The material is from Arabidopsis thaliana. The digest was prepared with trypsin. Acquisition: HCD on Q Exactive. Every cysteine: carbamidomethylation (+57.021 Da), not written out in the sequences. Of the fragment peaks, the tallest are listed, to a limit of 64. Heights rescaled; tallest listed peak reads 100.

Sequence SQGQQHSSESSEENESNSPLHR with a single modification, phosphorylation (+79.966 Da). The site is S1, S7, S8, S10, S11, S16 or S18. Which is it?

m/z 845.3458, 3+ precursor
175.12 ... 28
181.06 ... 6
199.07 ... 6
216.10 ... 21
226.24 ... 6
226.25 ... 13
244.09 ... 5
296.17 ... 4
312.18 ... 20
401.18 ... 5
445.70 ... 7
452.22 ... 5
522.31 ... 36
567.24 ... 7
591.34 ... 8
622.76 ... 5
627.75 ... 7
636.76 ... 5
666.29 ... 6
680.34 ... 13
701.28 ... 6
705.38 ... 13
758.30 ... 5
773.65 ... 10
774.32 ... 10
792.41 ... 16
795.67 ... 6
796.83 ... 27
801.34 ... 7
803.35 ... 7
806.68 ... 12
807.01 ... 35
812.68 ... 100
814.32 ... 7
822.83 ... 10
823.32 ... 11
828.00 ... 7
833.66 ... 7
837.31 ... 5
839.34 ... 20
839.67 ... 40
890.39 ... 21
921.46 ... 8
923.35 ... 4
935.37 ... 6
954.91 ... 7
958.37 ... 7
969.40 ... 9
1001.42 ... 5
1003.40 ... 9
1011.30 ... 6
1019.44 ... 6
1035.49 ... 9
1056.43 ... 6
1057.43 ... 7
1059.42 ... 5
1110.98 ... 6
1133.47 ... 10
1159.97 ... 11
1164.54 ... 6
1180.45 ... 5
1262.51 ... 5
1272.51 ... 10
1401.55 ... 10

The site turns out to be S18: SQGQQHSSESSEENESNS[Phospho]PLHR. Ion(s) y6 at 803.35 and b17++ at 923.35: match for S18, no match for S16. The fragment evidence, b15++ at 822.83, y7 at 890.39 and b12 at 1272.51, agrees with S18 but not with S11. Ion(s) b15++ at 822.83, y7 at 890.39 and b12 at 1272.51: match for S18, no match for S10.

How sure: 99%
Annotated peaks: y1 (175.12), y2 (312.18), y4 (522.31), y6 (803.35), y7 (890.39), y7++ (445.70), y8 (1019.44), y9 (1133.47), y9++ (567.24), y10 (1262.51), y17++ (1003.40), y20++ (1159.97), y20+++ (773.65), b2 (216.10), b4 (401.18), b6 (666.29), b9 (969.40), b10 (1056.43), b12 (1272.51), b12++ (636.76), b13 (1401.55), b13++ (701.28), b14++ (758.30), b15++ (822.83), b17++ (923.35), b21++ (1180.45), y5-H3PO4 (591.34), y5-H3PO4++ (296.17), y6-H3PO4 (705.38), y7-H3PO4 (792.41), y8-H3PO4 (921.46), y8-H2O (1001.42), y9-H3PO4 (1035.49), y10-H3PO4 (1164.54), y10-H2O++ (622.76), y20-H3PO4++ (1110.98), b2-NH3 (199.07), b12-H2O++ (627.75), precursor-H3PO4+++ (812.68), precursor-H2O+++ (839.34), precursor-NH3+++ (839.67), int. EN (244.09), b15++ 13C (823.32), b10 13C (1057.43)